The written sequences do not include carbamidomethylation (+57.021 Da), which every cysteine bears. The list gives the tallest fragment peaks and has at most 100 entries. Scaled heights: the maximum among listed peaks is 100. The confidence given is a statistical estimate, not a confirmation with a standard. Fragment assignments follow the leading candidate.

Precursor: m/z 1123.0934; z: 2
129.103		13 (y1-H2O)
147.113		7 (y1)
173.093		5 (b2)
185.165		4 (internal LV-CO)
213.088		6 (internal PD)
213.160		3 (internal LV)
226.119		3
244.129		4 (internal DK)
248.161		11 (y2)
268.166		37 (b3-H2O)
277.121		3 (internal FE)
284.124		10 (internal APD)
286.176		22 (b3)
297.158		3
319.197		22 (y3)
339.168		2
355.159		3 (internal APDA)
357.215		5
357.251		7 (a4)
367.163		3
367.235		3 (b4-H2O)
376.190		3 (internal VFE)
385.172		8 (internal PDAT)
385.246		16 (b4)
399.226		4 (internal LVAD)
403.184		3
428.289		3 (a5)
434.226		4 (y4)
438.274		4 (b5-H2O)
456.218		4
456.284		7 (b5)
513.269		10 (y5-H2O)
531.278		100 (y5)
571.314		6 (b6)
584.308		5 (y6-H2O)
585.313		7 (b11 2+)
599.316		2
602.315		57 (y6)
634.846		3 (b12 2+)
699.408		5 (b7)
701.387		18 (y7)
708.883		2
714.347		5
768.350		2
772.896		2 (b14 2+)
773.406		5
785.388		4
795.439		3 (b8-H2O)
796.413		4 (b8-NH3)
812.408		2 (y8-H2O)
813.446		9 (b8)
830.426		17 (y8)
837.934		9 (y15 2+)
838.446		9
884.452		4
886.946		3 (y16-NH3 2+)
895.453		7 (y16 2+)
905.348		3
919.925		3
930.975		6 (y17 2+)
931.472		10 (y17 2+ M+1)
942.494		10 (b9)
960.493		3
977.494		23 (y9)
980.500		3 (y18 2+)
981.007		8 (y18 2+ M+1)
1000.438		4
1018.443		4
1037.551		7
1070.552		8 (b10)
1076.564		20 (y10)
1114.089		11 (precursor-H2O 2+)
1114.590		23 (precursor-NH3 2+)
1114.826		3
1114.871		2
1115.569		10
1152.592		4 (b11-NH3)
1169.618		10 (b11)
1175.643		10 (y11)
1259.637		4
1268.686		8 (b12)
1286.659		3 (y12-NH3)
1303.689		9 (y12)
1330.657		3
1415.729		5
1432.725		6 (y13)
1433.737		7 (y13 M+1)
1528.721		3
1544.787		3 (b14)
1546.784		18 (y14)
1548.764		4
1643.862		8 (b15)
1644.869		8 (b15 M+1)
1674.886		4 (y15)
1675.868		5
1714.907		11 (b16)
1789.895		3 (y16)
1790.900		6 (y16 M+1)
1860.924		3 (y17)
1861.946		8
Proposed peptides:
- ATLVADKNEQVVFEVAPDATK (prob. 99%)
Calculated monoisotopic mass: 2244.1638 Da; Matched intensity: 85%; Bond coverage: 19 of 20; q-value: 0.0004; Taxon: Burkholderia thailandensis; Observed mass: 2244.172 Da; Order taken from the database: A1-T2

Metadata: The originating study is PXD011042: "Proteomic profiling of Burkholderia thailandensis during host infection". The study covers Homo sapiens and Burkholderia thailandensis. Conditions of this sample: extract: total lysate (input); fraction: gel band 10. The peptides result from digestion with trypsin. These spectra were measured on Q Exactive.